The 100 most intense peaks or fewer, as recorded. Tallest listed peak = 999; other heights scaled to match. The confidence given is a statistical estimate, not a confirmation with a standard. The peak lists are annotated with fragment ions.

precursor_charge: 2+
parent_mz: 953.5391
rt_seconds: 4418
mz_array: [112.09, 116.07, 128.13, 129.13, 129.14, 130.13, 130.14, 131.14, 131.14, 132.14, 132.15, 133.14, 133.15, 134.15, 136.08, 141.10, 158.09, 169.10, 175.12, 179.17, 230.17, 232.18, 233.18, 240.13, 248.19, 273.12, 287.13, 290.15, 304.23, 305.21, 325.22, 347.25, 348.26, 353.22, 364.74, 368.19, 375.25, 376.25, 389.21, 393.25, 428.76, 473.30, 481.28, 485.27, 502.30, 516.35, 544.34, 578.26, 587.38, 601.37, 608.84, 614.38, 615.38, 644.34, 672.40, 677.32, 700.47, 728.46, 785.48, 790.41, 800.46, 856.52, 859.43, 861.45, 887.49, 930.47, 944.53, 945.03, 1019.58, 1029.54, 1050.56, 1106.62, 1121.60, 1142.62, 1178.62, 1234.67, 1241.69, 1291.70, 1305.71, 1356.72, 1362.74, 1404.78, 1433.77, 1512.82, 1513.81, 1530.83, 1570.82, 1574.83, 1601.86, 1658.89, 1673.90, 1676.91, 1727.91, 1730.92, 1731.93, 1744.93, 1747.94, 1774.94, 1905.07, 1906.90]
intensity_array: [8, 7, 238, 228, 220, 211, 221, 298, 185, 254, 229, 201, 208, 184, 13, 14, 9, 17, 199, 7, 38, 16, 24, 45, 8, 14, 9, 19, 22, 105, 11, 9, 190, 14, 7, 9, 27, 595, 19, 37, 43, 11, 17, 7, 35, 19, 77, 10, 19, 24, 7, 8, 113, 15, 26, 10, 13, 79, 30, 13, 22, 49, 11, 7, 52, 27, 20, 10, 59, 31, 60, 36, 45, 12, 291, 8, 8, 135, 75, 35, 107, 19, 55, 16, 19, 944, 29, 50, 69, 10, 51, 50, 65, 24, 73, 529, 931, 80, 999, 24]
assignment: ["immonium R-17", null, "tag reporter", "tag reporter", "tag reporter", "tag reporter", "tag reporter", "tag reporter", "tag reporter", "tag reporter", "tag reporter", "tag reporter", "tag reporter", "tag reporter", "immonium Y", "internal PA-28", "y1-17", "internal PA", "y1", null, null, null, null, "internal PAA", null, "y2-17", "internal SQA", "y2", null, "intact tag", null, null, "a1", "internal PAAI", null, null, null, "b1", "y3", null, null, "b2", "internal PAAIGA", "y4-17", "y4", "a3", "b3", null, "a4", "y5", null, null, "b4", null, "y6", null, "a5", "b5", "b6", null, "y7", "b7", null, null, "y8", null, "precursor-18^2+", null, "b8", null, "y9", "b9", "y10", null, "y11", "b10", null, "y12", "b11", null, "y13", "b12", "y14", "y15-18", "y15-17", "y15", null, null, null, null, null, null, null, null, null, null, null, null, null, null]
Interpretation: [+304.2071]-APAAIGAYSQAVLVDR (firm)
Elemental formula: C79[13C]7H141N21[15N]2O25
Monoisotopic mass: 1905.0645 Da
Error: -0.4 ppm
Cleavages seen: 15 of 15

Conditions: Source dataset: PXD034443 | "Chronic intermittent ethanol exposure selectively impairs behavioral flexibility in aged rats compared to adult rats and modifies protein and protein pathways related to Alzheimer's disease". Sample: Rattus norvegicus. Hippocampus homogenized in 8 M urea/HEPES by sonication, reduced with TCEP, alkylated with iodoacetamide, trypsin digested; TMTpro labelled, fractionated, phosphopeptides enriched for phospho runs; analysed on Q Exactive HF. The sample: material: hippocampus; time: aged (70 weeks old at start); tmt mix: ethanol gavage and water gavage rats; fraction: 17. Protease for the digest: trypsin. Instrument of acquisition: Q Exactive HF.